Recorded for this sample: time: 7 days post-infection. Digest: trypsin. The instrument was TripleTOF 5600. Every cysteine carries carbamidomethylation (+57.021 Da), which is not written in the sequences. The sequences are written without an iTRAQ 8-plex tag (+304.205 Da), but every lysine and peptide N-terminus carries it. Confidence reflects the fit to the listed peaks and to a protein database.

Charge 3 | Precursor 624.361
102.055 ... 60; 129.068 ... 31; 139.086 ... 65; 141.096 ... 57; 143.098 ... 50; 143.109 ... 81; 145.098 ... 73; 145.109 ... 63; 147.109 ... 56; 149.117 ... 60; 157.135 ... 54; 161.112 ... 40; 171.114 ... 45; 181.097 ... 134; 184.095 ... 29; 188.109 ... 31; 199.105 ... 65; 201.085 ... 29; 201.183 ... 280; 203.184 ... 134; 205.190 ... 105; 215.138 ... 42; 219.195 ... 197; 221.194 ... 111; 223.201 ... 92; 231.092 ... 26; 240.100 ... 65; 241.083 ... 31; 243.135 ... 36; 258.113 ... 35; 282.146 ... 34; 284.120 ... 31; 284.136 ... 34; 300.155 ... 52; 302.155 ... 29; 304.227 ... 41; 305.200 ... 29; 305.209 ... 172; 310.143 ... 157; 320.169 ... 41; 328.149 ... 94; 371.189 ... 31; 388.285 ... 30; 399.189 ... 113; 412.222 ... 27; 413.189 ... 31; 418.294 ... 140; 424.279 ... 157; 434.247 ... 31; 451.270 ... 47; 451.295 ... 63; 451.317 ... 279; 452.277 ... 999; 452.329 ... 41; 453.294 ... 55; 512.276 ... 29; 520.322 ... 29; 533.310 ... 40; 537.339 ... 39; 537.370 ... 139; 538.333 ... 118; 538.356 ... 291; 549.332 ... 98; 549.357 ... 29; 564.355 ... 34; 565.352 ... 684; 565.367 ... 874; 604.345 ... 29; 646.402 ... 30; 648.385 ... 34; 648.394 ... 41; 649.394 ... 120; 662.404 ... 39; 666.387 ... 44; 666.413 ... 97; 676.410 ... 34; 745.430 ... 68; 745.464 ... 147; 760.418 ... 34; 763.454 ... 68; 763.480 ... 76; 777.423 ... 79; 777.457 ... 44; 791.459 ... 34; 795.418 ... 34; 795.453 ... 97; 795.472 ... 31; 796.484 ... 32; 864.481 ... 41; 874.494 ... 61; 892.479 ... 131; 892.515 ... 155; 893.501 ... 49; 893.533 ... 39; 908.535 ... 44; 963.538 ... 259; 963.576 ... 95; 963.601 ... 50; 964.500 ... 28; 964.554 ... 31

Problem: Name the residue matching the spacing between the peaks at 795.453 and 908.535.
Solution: The peaks are 113.082 apart, matching leucine or isoleucine (L/I) with residue mass 113.084.

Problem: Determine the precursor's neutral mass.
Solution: 1870.061 Da, which is the difference m/z − 1.00728 multiplied by 3.

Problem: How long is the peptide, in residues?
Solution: 11 residues.

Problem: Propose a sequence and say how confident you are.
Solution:
1) FIPTEAIEQSK [almost certain]

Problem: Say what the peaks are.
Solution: 102.055 = imm. E | 215.138 = int IE-CO | 243.135 = int IE | 328.149 = int PTE | 399.189 = int PTEA | 424.279 = a1 | 451.317 = y1 | 452.277 = b1 | 512.276 = int PTEAI | 537.370 = a2 | 538.356 = y2 | 565.367 = b2 | 648.394 = y3-H2O | 649.394 = y3-NH3 | 666.413 = y3 | 745.464 = b4-H2O | 763.454 = b4 | 795.453 = y4 | 874.494 = b5-H2O | 892.515 = b5 | 908.535 = y5 | 963.538 = b6

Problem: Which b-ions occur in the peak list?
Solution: b1, b2, b4, b5 and b6.

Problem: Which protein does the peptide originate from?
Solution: Complement component C9 (C9, A0ABI8A5A3), residues 243 to 253.